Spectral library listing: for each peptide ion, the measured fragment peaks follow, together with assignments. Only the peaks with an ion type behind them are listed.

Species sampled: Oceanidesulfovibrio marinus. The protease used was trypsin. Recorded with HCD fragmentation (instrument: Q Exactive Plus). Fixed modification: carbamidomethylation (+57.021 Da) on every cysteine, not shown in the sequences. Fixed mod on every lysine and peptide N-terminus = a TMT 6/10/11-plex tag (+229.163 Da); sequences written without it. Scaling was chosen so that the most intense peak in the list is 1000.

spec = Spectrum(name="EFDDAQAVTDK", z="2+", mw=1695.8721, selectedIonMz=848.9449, peakList=[
    (1338.685,74,"y10+"),
    (1321.611,230,"b10+"),
    (1206.583,28,"b9+"),
    (1191.606,44,"y9+"),
    (1105.536,146,"b8+"),
    (1076.579,166,"y8+"),
    (1006.467,125,"b7+"),
    (961.551,271,"y7+"),
    (935.430,170,"b6+"),
    (890.515,59,"y6+"),
    (839.939,181,"precursor-H2O++"),
    (807.374,97,"b5+"),
    (762.455,137,"y5+"),
    (736.334,492,"b4+"),
    (691.418,132,"y4+"),
    (621.307,380,"b3+"),
    (592.349,281,"y3+"),
    (506.281,102,"b2+"),
    (491.302,129,"y2+"),
    (376.275,1000,"y1+"),
    (359.212,296,"b1+"),
    (331.217,79,"a1+"),
    (230.170,498,"cleaved tag")
])
Probability correct: 0.99

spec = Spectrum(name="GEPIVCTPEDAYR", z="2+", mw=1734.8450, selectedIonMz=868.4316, peakList=[
    (1327.638,189,"b10+"),
    (1320.624,385,"y11+"),
    (1212.616,52,"b9+"),
    (1110.485,92,"y9+"),
    (1011.422,98,"y8+"),
    (986.516,120,"b7+"),
    (885.466,84,"b6+"),
    (859.922,122,"precursor-NH3++"),
    (859.426,92,"precursor-H2O++"),
    (851.389,57,"y7+"),
    (750.340,97,"y6+"),
    (725.439,189,"b5+"),
    (626.370,177,"b4+"),
    (598.376,65,"a4+"),
    (524.245,149,"y4+"),
    (513.285,68,"b3+"),
    (416.233,1000,"b2+"),
    (409.219,732,"y3+"),
    (388.238,245,"a2+"),
    (342.129,68,"PED internal"),
    (321.155,71,"y2-NH3+"),
    (287.191,132,"b1+"),
    (230.170,305,"cleaved tag"),
    (175.119,308,"y1+"),
    (136.075,67,"Y immonium")
])
Probability correct: 0.99